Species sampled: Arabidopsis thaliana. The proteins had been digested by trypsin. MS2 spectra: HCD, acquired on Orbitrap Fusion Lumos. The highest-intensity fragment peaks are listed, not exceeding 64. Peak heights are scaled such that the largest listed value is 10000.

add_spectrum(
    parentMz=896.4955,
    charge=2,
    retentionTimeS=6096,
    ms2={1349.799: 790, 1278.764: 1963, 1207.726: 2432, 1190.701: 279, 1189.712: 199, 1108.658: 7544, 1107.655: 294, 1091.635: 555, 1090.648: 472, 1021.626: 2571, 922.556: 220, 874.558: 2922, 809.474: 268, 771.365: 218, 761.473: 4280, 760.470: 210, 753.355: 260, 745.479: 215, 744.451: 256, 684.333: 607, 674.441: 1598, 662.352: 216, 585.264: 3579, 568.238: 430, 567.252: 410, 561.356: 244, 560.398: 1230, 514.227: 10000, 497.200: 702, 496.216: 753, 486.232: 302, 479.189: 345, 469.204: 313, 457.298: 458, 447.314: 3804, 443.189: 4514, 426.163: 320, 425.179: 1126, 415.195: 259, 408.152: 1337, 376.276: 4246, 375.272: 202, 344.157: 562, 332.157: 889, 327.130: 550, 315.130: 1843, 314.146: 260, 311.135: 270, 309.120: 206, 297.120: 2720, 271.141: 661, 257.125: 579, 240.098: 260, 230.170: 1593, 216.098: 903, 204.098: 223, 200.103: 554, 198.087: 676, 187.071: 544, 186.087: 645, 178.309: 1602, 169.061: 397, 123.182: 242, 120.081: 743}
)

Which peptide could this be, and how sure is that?
(ac)-GSQQAAVSFLSNLAK(tmt)
Probability correct: 99%
Runners-up: none

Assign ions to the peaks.
y1 376.276
y2 447.314
y3 560.398
y4 674.441
y5 761.473
y6 874.558
y7 1021.626
y8 1108.658
y9 1207.726
y10 1278.764
y11 1349.799
b2 187.071
b3 315.130
b4 443.189
b5 514.227
b6 585.264
b7 684.333
b8 771.365
y5-NH3 744.451
y8-H2O 1090.648
y8-NH3 1091.635
y9-H2O 1189.712
y9-NH3 1190.701
b2-H2O 169.061
b3-H2O 297.120
b4-H2O 425.179
b4-NH3 426.163
b5-H2O 496.216
b5-NH3 497.200
b6-H2O 567.252
b6-NH3 568.238
b8-H2O 753.355
a4 415.195
a5 486.232
int. SQ-H2O 198.087
int. QA 200.103
int. SQ 216.098
int. QQ 257.125
int. QAA 271.141
int. SQQ 344.157
immonium F 120.081
intact tag 230.170
Probable co-eluting peptide: (tmt)-NLPPSAIGDSAGFDAMGLLAANK(tmt)/3 at m/z 896.82, with b2 457.298, y3 561.356, y5 745.479, b6 809.474, b7 922.556